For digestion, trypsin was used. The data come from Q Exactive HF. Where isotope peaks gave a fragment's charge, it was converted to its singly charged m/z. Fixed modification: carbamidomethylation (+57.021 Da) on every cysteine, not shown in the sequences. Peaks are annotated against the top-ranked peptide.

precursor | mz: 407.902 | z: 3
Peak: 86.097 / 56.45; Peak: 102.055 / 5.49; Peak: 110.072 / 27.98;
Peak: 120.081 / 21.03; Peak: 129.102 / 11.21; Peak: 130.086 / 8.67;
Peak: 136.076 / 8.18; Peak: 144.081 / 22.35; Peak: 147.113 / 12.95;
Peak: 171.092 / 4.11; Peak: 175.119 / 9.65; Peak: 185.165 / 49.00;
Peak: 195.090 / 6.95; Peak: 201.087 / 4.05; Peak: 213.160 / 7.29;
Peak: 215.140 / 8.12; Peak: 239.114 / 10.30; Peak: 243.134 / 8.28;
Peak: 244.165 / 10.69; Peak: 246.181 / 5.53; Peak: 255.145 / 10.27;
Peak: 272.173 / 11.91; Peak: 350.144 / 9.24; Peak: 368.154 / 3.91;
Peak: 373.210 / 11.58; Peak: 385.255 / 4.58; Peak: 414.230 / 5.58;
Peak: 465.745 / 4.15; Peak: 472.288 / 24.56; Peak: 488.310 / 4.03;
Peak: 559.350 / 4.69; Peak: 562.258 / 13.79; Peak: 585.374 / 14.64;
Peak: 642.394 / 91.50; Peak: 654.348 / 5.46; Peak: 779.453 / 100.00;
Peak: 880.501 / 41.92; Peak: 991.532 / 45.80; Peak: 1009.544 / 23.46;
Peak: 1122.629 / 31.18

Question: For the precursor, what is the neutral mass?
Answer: Taking the proton mass 1.00728 off the m/z and then multiplying by 3 gives 1220.684 Da.

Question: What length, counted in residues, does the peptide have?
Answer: Number of residues: 11.

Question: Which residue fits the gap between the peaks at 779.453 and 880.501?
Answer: Spacing 101.048 -> threonine (T), residue mass 101.048.

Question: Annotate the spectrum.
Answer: y1 = 175.119; y2 = 272.173; y3 = 385.255; y4 = 472.288; y5 = 585.374; y6 = 642.394; y7 = 779.453; y8 = 880.501; y9 = 1009.544; y10 = 1122.629; b2 = 213.160; y2-NH3 = 255.145; y9-H2O = 991.532; a2 = 185.165; internal HG = 195.090; internal IE-CO = 215.140; internal TH = 239.114; internal IE = 243.134; internal ETH-H2O = 350.144; internal ETH = 368.154; L/I immonium = 86.097; E immonium = 102.055; H immonium = 110.072

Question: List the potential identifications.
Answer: VIETHGLSLPR (almost certain)